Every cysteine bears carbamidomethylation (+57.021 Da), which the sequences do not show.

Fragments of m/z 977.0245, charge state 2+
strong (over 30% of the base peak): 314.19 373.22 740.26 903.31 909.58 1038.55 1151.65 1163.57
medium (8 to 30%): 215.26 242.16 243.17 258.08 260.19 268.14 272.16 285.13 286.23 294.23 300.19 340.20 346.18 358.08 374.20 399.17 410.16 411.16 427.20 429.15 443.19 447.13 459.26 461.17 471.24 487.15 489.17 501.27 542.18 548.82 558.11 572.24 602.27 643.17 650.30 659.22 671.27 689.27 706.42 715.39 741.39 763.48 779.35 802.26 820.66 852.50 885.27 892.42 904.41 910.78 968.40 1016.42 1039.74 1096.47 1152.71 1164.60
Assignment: ALEIDEMLEGHLTQLLK (prob. 0.99)
Mods: none | Monoisotopic mass: 1952.0289 Da | Precursor mass error: +2.9 ppm | Intensity explained: 41% | Bond coverage: 13 of 16 | Residues whose order the peaks leave open: A1-E3, L16-K17
Fragment assignments:
  242.16 y2-H2O
  243.17 y2-NH3
  260.19 y2
  286.23 a3
  314.19 b3
  373.22 y3
  399.17 a4
  427.20 b4
  501.27 y4
  542.18 b5
  602.27 y5
  671.27 b6
  706.42 y12 2+
  715.39 y6
  802.26 b7
  852.50 y7
  909.58 y8
  1016.42 a9
  1038.55 y9
  1039.74 y9 iso1
  1151.65 y10
  1152.71 y10 iso1

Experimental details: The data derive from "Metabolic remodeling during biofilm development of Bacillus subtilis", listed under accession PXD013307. The sample material stems from Bacillus subtilis subsp. subtilis NCIB 3610 = ATCC 6051 = DSM 10. Experimental condition: strain: NCIB 3610; material: pellicle biofilm cells; time: 32 h. Proteins were proteolysed with trypsin. Fragmentation mode: HCD. The fragment scans are low resolution (about ±0.5 m/z).